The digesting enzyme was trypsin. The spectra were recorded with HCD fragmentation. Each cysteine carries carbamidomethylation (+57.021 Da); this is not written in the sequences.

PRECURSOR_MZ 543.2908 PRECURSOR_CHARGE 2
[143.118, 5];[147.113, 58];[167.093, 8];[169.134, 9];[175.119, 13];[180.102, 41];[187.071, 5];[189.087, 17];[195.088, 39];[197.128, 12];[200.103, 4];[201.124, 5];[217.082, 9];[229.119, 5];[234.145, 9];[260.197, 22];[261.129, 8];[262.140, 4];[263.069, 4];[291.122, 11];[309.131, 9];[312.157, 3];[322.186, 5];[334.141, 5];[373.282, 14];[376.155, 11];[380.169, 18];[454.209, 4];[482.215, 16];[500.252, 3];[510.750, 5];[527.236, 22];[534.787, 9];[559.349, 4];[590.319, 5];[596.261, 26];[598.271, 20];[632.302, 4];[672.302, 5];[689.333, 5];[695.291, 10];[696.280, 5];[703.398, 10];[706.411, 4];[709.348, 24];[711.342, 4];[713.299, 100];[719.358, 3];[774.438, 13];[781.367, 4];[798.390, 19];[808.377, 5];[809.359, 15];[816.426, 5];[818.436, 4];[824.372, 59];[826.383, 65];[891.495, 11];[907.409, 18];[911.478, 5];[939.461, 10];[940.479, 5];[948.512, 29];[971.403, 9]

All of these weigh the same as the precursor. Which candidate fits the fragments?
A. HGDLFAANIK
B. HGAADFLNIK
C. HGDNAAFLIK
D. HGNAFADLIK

Answer: D
b and y ion matches: 7 for A, 7 for B, 9 for C and 15 for D.

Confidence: 99%
Marked peaks: 147.113 y1, 260.197 y2, 373.282 y3, 559.349 y5, 706.411 y6, 891.495 y8, 948.512 y9, 195.088 b2, 309.131 b3, 380.169 b4, 527.236 b5, 598.271 b6, 713.299 b7, 826.383 b8, 939.461 b9, 291.122 b3-H2O, 695.291 b7-H2O, 696.280 b7-NH3, 808.377 b8-H2O, 809.359 b8-NH3, 167.093 a2, 798.390 a8, 911.478 a9, 187.071 int(AD), 201.124 int(DL-CO), 229.119 int(DL), 334.141 int(FAD)
Probably co-isolated: LM(ox)DLNCFR, charge 2, m/z 542.75; its peaks: 175.119 y1, 261.129 b2, 322.186 y2, 376.155 b3, 482.215 y3, 596.261 y4, 709.348 y5, 824.372 y6, 971.403 y7